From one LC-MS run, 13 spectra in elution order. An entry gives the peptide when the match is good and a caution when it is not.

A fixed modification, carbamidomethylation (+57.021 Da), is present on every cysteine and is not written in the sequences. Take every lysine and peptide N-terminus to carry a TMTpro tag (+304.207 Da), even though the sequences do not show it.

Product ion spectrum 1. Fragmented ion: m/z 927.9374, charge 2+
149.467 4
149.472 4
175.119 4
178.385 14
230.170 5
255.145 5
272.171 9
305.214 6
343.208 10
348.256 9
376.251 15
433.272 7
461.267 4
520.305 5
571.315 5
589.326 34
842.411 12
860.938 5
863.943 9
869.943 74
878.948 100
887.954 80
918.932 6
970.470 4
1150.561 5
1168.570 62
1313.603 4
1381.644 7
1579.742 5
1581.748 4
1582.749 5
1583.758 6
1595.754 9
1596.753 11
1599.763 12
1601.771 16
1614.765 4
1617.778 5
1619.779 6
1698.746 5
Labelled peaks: 878.95 [prec-H3PO4++]; 1168.57 [y11+]; 589.33 [b4-H3PO4+]; 376.25 [b1+]; 842.41 [y8+]; 343.21 [y3+]; 348.26 [a1+]; 272.17 [y2+]; 433.27 [b2+]; 1381.64 [y14-H3PO4+]; 918.93 [prec-H2O++]; 305.21 [whole tag]; 255.15 [y2-NH3+]; 1150.56 [y11-H2O+]; 520.31 [b3+]; 970.47 [y9+]; 175.12 [y1+]
Call: AGSS(ph)PTQGAQNEAPR [0.99]

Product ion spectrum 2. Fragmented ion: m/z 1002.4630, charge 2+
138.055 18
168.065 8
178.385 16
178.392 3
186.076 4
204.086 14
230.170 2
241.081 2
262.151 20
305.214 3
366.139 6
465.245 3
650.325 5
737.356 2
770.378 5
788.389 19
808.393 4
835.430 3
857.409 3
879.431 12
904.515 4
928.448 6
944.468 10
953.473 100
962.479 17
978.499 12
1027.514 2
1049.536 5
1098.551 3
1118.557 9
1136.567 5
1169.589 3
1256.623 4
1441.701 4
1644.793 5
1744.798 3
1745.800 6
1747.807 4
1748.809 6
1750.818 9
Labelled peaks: 953.47 [prec-H3PO4++]; 262.15 [y2+]; 788.39 [y8+]; 978.50 [b7+]; 879.43 [b6+]; 1118.56 [b9-H3PO4+]; 928.45 [y10-H3PO4+]; 1049.54 [b8+]; 650.33 [b3+]; 1644.79 [b15-H3PO4+]; 770.38 [y8-H2O+]; 1256.62 [y14-H3PO4+]; 808.39 [b5+]; 1441.70 [y16-H3PO4+]; 857.41 [y9-H3PO4+]; 465.25 [b1+]; 305.21 [whole tag]; 1098.55 [y12-H3PO4+]; 1169.59 [y13-H3PO4+]; 1027.51 [y11-H3PO4+]; 737.36 [b4+]
Call: CGQSAAVAS(ph)PGGSIDSR [0.85]; CGQSAAVASPGGS(ph)IDSR [0.15]
These differ only in where the modification sits.

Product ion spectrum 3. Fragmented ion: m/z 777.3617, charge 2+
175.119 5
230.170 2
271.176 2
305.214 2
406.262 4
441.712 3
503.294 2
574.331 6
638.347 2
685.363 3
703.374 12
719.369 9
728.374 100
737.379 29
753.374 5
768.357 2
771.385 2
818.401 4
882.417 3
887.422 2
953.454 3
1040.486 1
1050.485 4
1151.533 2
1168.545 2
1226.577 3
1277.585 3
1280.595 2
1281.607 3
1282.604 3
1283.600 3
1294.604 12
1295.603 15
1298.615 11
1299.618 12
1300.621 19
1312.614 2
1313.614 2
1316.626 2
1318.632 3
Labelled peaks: 728.37 [prec-H3PO4++]; 703.37 [y6+]; 574.33 [y5+]; 175.12 [y1+]; 753.37 [b4-H3PO4+]; 1050.49 [y9-H3PO4+]; 406.26 [b1+]; 818.40 [y7+]; 882.42 [b5-H3PO4+]; 953.45 [b6-H3PO4+]; 685.36 [y6-H2O+]; 638.35 [b3-H3PO4+]; 1168.55 [b8-H3PO4+]; 887.42 [y8-H3PO4+]; 503.29 [y4+]; 768.36 [prec-H2O++]; 305.21 [whole tag]; 271.18 [y2-NH3+]; 1040.49 [b7-H3PO4+]
Call: TYS(ph)DEASQLR [0.99]

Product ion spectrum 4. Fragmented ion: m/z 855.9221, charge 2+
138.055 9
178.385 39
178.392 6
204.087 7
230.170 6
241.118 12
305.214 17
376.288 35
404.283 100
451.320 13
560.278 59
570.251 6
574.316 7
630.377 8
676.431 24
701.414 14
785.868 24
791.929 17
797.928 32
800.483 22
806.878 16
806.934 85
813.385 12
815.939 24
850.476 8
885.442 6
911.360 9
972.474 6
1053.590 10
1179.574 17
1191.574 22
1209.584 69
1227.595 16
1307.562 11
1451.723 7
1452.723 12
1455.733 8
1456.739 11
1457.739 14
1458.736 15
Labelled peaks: 404.28 [b1+]; 806.93 [prec-H3PO4++]; 1209.58 [y13-H3PO4+]; 560.28 [y6+]; 376.29 [a1+]; 800.48 [b5+]; 305.21 [whole tag]; 701.41 [b4+]; 813.39 [y9-H3PO4+]; 1307.56 [y13+]; 1053.59 [b8-H3PO4+]; 911.36 [y9+]; 630.38 [b3+]
Call: VPEAVPSS(ph)PGSGSR [0.80]; VPEAVPS(ph)SPGSGSR [0.10]
These differ only in where the modification sits.

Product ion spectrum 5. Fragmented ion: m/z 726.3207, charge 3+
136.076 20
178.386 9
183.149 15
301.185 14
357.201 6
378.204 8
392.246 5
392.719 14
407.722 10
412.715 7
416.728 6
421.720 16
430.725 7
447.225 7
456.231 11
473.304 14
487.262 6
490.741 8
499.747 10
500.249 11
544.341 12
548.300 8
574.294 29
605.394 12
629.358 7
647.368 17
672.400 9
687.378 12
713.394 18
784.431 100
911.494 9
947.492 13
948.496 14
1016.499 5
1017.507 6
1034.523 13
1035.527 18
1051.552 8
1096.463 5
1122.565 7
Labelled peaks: 784.43 [y8+]; 574.29 [y6+]; 136.08 [immonium Y]; 647.37 [b4-H3PO4+]; 948.50 [y9+ iso1]; 392.72 [y8++]; 1034.52 [y10+]; 947.49 [y9+]; 687.38 [y7+]; 548.30 [b3-H3PO4+]; 1017.51 [y10-NH3+]; 487.26 [y5+]; 392.25 [b1+]
Call: SSS(ph)VGS(ph)SSSYPISSAGPR [0.20]; SS(ph)SVGS(ph)SSSYPISSAGPR [0.15]; SSS(ph)VGSS(ph)SSYPISSAGPR [0.10]; SSS(ph)VGSSS(ph)SYPISSAGPR [0.10]
These differ only in where the modification sits.

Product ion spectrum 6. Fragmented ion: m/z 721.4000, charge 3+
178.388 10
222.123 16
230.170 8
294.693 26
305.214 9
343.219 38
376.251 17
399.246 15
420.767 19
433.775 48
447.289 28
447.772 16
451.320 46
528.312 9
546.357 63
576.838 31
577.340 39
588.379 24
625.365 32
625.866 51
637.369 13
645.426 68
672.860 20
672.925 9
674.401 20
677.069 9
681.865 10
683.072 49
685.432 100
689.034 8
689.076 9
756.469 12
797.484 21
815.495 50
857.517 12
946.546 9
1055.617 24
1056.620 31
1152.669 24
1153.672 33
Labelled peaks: 685.43 [y3+]; 645.43 [b4+]; 546.36 [b3+]; 815.50 [b6-H3PO4+]; 451.32 [y1+]; 577.34 [y8++ iso1]; 343.22 [y3++]; 1153.67 [y8+ iso1]; 625.37 [y9++]; 576.84 [y8++]; 1056.62 [y7+ iso1]; 447.29 [b2+]; 294.69 [y2++]; 1055.62 [y7+]; 1152.67 [y8+]; 588.38 [y2+]; 376.25 [b1+]; 756.47 [y4+]; 857.52 [y5+]; 528.31 [y7++]; 305.21 [whole tag]
Call: AAVVTS(ph)PPPTTAPHK [0.90]; AAVVT(ph)SPPPTTAPHK [0.10]
These differ only in where the modification sits.

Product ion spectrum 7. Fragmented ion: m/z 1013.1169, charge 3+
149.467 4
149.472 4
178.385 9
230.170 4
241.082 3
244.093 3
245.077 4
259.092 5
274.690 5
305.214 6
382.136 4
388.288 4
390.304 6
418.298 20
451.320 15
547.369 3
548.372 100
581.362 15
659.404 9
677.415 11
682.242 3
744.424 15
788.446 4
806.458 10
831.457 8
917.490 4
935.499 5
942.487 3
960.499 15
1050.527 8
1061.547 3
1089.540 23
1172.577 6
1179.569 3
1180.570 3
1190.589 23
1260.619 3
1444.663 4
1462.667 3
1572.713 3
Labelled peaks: 548.37 [y2+]; 1190.59 [b7+]; 1089.54 [b6+]; 418.30 [b1+]; 744.42 [b3+]; 451.32 [y1+]; 960.50 [b5+]; 581.36 [b2+]; 677.42 [y3+]; 806.46 [y4+]; 659.40 [y3-H2O+]; 1050.53 [y6+]; 831.46 [b4+]; 305.21 [whole tag]; 1172.58 [b7-H2O+]; 390.30 [a1+]; 259.09 [internal EE]; 935.50 [y5+]; 274.69 [y2++]; 788.45 [y4-H2O+]; 245.08 [internal ED]; 917.49 [y5-H2O+]; 241.08 [internal EE-H2O]; 1180.57 [y7+ iso1]; 1179.57 [y7+]; 942.49 [b5-H2O+]; 1061.55 [a6+]; 244.09 [internal DQ]
Call: IYYSEETSS(ph)DQGNEDEEEPK [0.70]; IYYSEETS(ph)SDQGNEDEEEPK [0.25]
These differ only in where the modification sits.

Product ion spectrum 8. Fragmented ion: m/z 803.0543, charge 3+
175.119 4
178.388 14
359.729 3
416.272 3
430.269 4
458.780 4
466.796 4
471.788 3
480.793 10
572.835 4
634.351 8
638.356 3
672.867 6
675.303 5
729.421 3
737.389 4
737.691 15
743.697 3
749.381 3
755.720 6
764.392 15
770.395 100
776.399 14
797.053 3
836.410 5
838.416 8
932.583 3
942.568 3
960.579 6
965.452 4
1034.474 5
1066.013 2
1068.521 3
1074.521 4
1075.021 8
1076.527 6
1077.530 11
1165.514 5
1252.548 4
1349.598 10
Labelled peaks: 770.40 [prec-H3PO4+++]; 1349.60 [y13-H3PO4+]; 480.79 [b6++]; 634.35 [y6+]; 838.42 [b13-H3PO4++]; 960.58 [b6+]; 672.87 [b10-H3PO4++]; 675.30 [y13-H3PO4++]; 836.41 [y8+]; 1165.51 [y11-H3PO4+]; 1034.47 [y10-H3PO4+]; 1252.55 [y12-H3PO4+]; 175.12 [y1+]; 965.45 [y9+]; 572.84 [b8++]; 737.39 [b11-H3PO4++]; 430.27 [b5++]; 471.79 [b6-H2O++]; 942.57 [b6-H2O+]; 797.05 [prec-H2O+++]; 749.38 [y7+]; 932.58 [a6+]; 638.36 [b9++]; 729.42 [b4-NH3+]
Call: RDGLLTPSMS(ph)ESDLTTSGR [0.99]

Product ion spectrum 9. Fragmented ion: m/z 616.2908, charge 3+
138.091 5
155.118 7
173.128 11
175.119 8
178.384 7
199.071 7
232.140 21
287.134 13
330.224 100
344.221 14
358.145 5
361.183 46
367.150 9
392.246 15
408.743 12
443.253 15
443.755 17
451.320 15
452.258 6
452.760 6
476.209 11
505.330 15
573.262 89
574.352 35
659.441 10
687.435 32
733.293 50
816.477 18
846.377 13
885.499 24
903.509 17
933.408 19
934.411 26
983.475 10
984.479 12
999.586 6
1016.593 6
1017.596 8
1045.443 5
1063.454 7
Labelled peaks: 573.26 [y5+]; 733.29 [y6+]; 361.18 [y3+]; 574.35 [b3-H3PO4+]; 687.44 [b4-H3PO4+]; 232.14 [y2+]; 933.41 [y8+]; 816.48 [b5-H3PO4+]; 903.51 [b6-H3PO4+]; 392.25 [b1+]; 443.25 [internal IESL]; 505.33 [b2+]; 846.38 [y7+]; 287.13 [y5++]; 984.48 [b6-H2O+ iso1]; 476.21 [y4+]; 983.48 [b6-H2O+]; 367.15 [y6++]; 175.12 [y1+]; 1016.59 [b7-H3PO4+]; 358.15 [y6-H2O++]
Call: SLS(ph)IESLCPDEGR [0.99]

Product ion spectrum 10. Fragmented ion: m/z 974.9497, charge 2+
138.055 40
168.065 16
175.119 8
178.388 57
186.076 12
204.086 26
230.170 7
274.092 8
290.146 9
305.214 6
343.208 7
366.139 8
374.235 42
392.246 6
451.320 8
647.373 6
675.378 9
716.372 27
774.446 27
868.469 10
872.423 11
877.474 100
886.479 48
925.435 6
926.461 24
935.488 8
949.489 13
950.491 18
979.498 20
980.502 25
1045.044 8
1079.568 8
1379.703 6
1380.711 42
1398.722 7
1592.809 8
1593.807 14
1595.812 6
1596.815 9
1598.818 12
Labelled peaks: 716.37 [y6+]; 774.45 [b5-H3PO4+]; 980.50 [y9-H3PO4+ iso1]; 979.50 [y9-H3PO4+]; 872.42 [b5+]; 675.38 [b4-H3PO4+]; 175.12 [y1+]; 343.21 [y3+]; 305.21 [whole tag]; 1379.70 [y13-H3PO4+]
Call: S(ph)PGFVPPS(ph)PEFAPR [0.90]

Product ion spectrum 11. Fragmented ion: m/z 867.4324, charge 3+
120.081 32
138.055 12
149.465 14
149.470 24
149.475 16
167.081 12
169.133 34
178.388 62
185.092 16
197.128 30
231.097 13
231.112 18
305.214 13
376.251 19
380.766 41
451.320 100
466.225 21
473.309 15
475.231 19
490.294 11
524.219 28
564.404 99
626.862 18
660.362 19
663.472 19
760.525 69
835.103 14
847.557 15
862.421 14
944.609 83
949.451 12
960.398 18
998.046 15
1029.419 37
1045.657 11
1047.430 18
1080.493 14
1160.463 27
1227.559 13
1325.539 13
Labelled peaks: 451.32 [y1+]; 564.40 [y2+]; 944.61 [y6+]; 760.53 [y4+]; 380.77 [y4++]; 1029.42 [b7-H2O+]; 169.13 [internal PV-CO]; 120.08 [immonium F]; 197.13 [internal PV]; 1160.46 [b8-H2O+]; 376.25 [b1+]; 663.47 [y3+]; 660.36 [b4-H3PO4+]; 1047.43 [b7+]; 960.40 [b6+]; 185.09 [internal PS]; 847.56 [y5+]; 1080.49 [b8-H3PO4+]; 862.42 [b6-H3PO4+]; 1227.56 [b9-H3PO4+]; 231.10 [internal TE]; 305.21 [whole tag]; 1325.54 [b9+]; 949.45 [b7-H3PO4+]; 167.08 [internal PS-H2O]; 490.29 [b2+]; 1045.66 [y7+]
Call: ANS(ph)TSDSMFTETPSPVLK [0.50]; ANST(ph)SDSMFTETPSPVLK [0.25]; ANSTS(ph)DSMFTETPSPVLK [0.20]
These differ only in where the modification sits.

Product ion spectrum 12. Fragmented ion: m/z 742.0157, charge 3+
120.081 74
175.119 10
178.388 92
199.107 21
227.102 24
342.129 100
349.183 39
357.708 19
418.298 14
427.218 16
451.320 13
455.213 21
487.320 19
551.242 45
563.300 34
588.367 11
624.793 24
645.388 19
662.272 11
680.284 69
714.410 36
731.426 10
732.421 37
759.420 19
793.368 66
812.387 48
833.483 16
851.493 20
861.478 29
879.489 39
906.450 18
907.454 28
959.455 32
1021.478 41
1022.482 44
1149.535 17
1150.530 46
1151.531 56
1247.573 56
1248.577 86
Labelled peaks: 342.13 [internal PED]; 120.08 [immonium F]; 680.28 [y6+]; 793.37 [y7+]; 1151.53 [y10+ iso1]; 1247.57 [y11+]; 812.39 [b5-H2O+]; 1150.53 [y10+]; 551.24 [y5+]; 1022.48 [y9+ iso1]; 1021.48 [y9+]; 349.18 [y3+]; 879.49 [b6-H3PO4+]; 732.42 [b5-H3PO4+]; 959.46 [b6-H2O+]; 227.10 [internal PE]; 455.21 [internal PEDL]; 199.11 [internal PE-CO]; 645.39 [b4-H3PO4+]; 487.32 [b2-H3PO4+]; 906.45 [y8+]; 418.30 [b1+]; 662.27 [y6-H2O+]; 588.37 [b3-H3PO4+]; 175.12 [y1+]
Call: LS(ph)TGSFPEDLLESDSSR [0.80]; LST(ph)GSFPEDLLESDSSR [0.15]
These differ only in where the modification sits.

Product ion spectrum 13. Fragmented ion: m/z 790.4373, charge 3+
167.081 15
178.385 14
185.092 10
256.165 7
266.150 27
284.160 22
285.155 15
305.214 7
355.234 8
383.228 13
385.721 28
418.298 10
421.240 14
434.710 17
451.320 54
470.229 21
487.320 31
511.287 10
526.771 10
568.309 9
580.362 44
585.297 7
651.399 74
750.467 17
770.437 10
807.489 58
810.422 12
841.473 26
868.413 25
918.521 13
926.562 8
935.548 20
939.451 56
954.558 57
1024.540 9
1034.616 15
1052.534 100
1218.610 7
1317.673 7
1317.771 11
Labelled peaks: 1052.53 [b7+]; 651.40 [y3+]; 807.49 [y5+]; 954.56 [b7-H3PO4+]; 939.45 [b6+]; 451.32 [y1+]; 580.36 [y2+]; 487.32 [b2-H3PO4+]; 266.15 [internal PSV-H2O]; 841.47 [b6-H3PO4+]; 868.41 [b5+]; 284.16 [internal PSV]; 935.55 [y6+]; 750.47 [y4+]; 167.08 [internal PS-H2O]; 1034.62 [y7+]; 285.16 [internal VQG]; 918.52 [y6-NH3+]; 383.23 [internal PSVV]; 1317.77 [y10+]; 511.29 [internal PSVVQ]; 185.09 [internal PS]; 418.30 [b1+]; 770.44 [b5-H3PO4+]; 1024.54 [a7+]; 568.31 [internal PSVVQG]; 1218.61 [b9-H2O+]; 585.30 [b2+]; 305.21 [whole tag]; 1317.67 [b10-H2O+]
Call: LS(ph)PGEALPSVVQGVAEK [0.99]

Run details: The sample comes from Mus musculus. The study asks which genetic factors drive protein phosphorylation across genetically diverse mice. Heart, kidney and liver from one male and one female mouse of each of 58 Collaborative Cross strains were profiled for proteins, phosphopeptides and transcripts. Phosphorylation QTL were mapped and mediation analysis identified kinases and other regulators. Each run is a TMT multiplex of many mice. The digest was prepared with trypsin. Fragmentation: HCD.